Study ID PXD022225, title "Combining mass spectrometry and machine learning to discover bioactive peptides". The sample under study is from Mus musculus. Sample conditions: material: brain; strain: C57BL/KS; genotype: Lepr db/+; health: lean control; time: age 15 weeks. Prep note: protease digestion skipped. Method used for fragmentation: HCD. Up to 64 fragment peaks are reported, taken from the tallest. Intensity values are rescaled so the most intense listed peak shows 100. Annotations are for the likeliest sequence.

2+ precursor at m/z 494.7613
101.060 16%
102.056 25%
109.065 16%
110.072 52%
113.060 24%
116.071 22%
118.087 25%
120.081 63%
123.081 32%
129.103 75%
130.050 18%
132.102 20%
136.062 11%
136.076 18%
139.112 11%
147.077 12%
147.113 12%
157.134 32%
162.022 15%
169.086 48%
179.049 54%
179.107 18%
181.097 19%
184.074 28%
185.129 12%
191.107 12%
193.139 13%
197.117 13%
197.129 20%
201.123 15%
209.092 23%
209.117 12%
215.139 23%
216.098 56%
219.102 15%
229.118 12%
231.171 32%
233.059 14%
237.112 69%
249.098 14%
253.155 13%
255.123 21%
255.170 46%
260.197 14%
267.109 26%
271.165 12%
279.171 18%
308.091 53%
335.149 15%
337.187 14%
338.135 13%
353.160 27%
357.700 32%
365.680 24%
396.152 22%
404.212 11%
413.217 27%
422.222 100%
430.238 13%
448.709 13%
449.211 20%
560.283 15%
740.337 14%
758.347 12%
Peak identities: y1 +V = 118.087, y2 +L = 231.171, y7++ = 430.238, b1 +(+42.01)-S = 130.050, b2 +H = 267.109, b3 +E = 396.152, b6 +KSF = 758.347, b2-H2O = 249.098, b6-H2O = 740.337, a1 = 102.056, immonium H = 110.072, immonium F = 120.081
Best hit: (+42.01)-SHEKSFLV
Confidence in the match: near certain
Alternative assignments: none
Modifications: acetylation on the N-terminus
Formula: C45H69N11O14
Theoretical neutral mass: 987.5025 Da
Error: +5.6 ppm
Explained intensity: 20%
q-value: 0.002
From protein: Protein lifeguard 1 (Grina, Q9ESF4)
Organism: Mus musculus
Precursor neutral mass: 987.508 Da